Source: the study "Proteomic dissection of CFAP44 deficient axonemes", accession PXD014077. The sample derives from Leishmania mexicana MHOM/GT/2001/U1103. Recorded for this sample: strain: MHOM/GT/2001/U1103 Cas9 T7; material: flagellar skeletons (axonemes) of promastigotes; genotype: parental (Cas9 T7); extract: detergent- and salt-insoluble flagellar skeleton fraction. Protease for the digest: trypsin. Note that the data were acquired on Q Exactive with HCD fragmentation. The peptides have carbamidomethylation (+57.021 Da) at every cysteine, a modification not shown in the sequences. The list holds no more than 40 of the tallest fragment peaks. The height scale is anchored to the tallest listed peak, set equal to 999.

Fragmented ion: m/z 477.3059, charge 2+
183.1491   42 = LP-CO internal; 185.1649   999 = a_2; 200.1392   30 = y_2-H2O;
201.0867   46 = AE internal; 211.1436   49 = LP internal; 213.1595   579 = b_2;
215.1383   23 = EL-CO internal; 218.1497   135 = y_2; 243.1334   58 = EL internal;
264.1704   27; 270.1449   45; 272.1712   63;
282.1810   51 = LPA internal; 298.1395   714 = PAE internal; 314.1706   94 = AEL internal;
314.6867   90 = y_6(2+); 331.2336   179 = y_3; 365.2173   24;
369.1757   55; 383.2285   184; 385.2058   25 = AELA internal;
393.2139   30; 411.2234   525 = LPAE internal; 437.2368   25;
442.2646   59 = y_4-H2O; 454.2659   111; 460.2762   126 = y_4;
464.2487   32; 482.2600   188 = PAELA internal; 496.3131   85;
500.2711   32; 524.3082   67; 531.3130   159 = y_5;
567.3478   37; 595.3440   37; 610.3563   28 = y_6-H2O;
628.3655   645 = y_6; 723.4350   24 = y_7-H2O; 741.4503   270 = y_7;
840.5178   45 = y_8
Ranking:
1) IVLPAELAK: 99%
Mods: none
Mass error: +1.6 ppm
Explained intensity: 86%
Cleavages seen: 7 of 8
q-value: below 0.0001
Measured neutral mass: 952.597 Da
Order not fixed by the main ion series: A8-K9